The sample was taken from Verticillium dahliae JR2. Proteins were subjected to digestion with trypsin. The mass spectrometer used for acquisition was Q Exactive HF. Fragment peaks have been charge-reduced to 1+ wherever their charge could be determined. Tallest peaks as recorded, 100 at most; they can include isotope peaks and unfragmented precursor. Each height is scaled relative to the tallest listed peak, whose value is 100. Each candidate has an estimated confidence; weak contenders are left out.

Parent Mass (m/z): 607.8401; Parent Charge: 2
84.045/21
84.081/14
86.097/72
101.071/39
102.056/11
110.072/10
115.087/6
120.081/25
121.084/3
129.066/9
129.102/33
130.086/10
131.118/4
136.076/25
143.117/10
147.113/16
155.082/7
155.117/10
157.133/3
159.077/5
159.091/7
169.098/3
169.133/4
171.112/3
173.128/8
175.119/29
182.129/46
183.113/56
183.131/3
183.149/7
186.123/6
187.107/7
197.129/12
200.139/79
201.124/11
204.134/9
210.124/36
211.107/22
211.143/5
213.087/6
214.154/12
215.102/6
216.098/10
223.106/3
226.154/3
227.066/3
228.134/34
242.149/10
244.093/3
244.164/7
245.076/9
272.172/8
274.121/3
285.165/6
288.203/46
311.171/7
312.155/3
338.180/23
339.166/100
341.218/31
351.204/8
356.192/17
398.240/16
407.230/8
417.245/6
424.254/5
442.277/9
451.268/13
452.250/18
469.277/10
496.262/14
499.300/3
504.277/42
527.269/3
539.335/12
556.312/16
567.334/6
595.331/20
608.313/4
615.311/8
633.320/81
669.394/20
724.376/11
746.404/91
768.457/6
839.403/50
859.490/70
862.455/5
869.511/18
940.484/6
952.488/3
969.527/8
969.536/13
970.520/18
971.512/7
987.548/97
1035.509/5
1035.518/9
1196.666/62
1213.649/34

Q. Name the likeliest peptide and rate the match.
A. QVQLLESEIR
Confidence in the match: secure

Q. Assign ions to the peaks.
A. 84.045 imm E-H2O | 86.097 imm L/I | 101.071 a1 | 102.056 imm E | 175.119 y1 | 200.139 a2 | 210.124 b2-H2O | 211.107 b2-NH3 | 214.154 int(QL-CO) | 228.134 b2 | 242.149 int(QL) | 288.203 y2 | 338.180 b3-H2O | 339.166 b3-NH3 | 341.218 int(VQL) | 356.192 b3 | 417.245 y3 | 451.268 b4-H2O | 452.250 b4-NH3 | 469.277 b4 | 504.277 y4 | 615.311 y5-H2O | 633.320 y5 | 746.404 y6 | 859.490 y7 | 969.536 y8-H2O | 970.520 y8-NH3 | 987.548 y8

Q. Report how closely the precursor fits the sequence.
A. That is an error of -0.8 ppm, since the calculated m/z is 607.8406.

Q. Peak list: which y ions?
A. y1, y2, y3, y4, y5, y6, y7 and y8.

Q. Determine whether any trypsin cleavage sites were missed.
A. It has none.